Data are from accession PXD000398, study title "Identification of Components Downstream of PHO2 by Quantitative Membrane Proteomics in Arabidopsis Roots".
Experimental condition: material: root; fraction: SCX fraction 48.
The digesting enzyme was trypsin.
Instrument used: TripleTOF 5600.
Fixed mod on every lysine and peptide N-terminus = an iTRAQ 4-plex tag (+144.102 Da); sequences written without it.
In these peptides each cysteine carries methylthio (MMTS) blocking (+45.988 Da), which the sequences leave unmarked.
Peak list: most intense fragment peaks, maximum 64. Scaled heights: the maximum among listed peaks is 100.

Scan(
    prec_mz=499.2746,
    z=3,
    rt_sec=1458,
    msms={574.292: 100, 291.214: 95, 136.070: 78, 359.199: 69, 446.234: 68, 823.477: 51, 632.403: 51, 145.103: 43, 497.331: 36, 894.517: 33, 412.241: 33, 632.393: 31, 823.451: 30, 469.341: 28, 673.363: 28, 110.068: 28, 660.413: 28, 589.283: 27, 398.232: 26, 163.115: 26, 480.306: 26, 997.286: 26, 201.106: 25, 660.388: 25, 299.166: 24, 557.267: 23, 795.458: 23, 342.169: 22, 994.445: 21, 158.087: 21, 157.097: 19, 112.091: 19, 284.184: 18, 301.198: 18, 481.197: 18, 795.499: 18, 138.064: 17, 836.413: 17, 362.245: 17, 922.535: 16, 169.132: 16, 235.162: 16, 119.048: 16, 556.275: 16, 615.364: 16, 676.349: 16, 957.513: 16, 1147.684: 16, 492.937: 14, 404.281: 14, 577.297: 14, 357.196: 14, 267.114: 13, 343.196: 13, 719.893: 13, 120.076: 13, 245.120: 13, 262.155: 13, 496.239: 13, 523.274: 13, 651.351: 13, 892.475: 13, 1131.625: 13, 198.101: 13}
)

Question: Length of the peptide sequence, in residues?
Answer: 11 residues long.

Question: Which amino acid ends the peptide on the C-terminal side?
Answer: Arginine, written R.

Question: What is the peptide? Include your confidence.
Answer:
  RPVYYVQSPSR | 0.99

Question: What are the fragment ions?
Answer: 262.155 [y2], 359.199 [y3], 446.234 [y4], 574.292 [y5], 673.363 [y6], 836.413 [y7], 497.331 [b3], 660.388 [b4], 823.451 [b5], 922.535 [b6], 245.120 [y2-NH3], 556.275 [y5-H2O], 557.267 [y5-NH3], 480.306 [b3-NH3], 469.341 [a3], 632.393 [a4], 795.458 [a5]

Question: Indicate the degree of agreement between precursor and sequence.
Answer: -3.0 ppm, based on a calculated m/z of 499.2761.